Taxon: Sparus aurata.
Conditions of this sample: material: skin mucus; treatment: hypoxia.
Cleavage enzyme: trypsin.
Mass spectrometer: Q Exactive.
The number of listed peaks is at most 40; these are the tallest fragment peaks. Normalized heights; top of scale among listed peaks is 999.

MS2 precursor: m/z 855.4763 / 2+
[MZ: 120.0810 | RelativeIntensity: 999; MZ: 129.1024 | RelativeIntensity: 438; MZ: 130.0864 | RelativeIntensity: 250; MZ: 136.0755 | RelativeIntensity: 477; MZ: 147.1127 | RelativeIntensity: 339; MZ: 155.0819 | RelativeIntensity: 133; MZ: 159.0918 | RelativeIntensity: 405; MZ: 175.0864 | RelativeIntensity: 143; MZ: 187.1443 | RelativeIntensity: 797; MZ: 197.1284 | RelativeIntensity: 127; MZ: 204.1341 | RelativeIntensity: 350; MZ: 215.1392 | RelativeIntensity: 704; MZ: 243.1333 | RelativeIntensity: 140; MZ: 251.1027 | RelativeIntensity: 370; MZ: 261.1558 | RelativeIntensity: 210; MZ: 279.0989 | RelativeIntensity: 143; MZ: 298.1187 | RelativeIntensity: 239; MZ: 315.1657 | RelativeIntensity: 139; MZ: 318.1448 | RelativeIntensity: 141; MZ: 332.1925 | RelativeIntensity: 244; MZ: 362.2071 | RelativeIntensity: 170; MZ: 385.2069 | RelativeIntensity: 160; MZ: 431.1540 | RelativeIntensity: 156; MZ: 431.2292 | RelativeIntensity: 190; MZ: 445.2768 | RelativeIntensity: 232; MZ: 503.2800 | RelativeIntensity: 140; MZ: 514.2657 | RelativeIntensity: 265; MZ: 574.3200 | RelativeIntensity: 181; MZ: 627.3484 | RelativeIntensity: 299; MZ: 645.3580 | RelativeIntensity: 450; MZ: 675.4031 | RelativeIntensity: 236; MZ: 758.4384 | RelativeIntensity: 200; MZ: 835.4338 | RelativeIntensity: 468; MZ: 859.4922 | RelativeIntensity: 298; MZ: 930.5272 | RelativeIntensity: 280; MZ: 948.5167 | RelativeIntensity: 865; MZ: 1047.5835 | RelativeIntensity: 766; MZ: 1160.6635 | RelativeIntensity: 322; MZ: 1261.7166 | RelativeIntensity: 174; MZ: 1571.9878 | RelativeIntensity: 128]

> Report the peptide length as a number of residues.
Peptide length = 16 residues.

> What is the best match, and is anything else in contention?
TLFSTIVLC[Carbamidomethyl]GGSTLIK
Probability correct: 99%

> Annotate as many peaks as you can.
120.0810 = immonium F, 129.1024 = y1-H2O, 130.0864 = y1-NH3, 147.1127 = y1, 187.1443 = a2, 197.1284 = b2-H2O, 215.1392 = b2, 362.2071 = b3, 431.2292 = b4-H2O, 645.3580 = b6-H2O, 675.4031 = y7, 835.4338 = y8, 948.5167 = y9, 1047.5835 = y10, 1160.6635 = y11, 1261.7166 = y12

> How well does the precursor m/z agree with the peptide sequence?
Theoretical m/z = 855.4789, thus error = -3.1 ppm.

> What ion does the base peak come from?
At m/z 120.0810 the ion is immonium F, which denotes the immonium ion of phenylalanine.

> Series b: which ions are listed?
b2 and b3.